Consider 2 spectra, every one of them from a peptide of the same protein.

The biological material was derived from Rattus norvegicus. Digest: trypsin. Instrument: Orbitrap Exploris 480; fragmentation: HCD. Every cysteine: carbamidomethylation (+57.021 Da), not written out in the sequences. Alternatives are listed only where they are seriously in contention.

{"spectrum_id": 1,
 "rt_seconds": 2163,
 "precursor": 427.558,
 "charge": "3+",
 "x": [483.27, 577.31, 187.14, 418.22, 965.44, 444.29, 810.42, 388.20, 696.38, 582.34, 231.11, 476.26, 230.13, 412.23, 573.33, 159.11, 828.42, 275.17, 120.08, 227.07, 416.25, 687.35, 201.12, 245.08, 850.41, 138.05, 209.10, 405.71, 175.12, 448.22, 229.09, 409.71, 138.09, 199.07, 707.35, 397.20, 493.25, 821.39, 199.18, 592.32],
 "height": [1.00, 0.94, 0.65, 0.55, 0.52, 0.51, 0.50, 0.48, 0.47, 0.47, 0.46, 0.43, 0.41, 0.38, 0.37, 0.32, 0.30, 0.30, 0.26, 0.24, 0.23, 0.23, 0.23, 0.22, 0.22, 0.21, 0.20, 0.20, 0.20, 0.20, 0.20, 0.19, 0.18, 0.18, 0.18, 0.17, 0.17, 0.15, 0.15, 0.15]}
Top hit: EDLLNNVAHAGK [99%]
Explained peaks: 483.27 y5, 810.42 y8, 696.38 y7, 582.34 y6, 412.23 y4, 275.17 y3, 227.07 b2-H2O, 245.08 b2, 405.71 y8^2, 138.09 y3^2, 397.20 y8-NH3^2

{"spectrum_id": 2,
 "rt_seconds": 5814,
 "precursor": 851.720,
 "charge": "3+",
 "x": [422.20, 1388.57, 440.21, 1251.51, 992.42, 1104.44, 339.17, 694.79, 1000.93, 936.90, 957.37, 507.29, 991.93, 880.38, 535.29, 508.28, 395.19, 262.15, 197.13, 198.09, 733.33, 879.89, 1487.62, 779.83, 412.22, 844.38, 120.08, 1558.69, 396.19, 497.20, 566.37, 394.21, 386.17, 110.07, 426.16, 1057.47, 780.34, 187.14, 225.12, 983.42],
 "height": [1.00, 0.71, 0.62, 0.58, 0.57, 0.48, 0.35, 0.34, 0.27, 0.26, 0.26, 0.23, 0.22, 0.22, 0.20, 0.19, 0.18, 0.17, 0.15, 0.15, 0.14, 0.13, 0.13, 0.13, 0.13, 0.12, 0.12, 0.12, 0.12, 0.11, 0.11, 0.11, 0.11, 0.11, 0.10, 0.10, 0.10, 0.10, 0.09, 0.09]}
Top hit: (pyro)-QLNTIQNAEAVHFFCNYEESR [99%]
Explained peaks: 422.20 b4-H2O, 1388.57 y10, 440.21 b4, 1251.51 y9, 992.42 y16-NH3^2, 1104.44 y8, 339.17 b3, 694.79 y10^2, 1000.93 y16^2, 936.90 y15^2, 957.37 y7, 991.93 y16-H2O^2, 880.38 y14^2 isotope, 535.29 b5-H2O, 262.15 y2, 197.13 a2, 879.89 y14^2, 412.22 a4, 120.08 F immonium, 386.17 int(NAEA), 110.07 H immonium, 1057.47 y17^2, 225.12 b2

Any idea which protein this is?
4-aminobutyrate aminotransferase, mitochondrial (Abat, P50554).

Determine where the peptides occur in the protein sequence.
QLNTIQNAEAVHFFCNYEESR (61-81), EDLLNNVAHAGK (402-413).

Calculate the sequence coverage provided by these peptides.
Out of 500 residues, 33; that is 7%.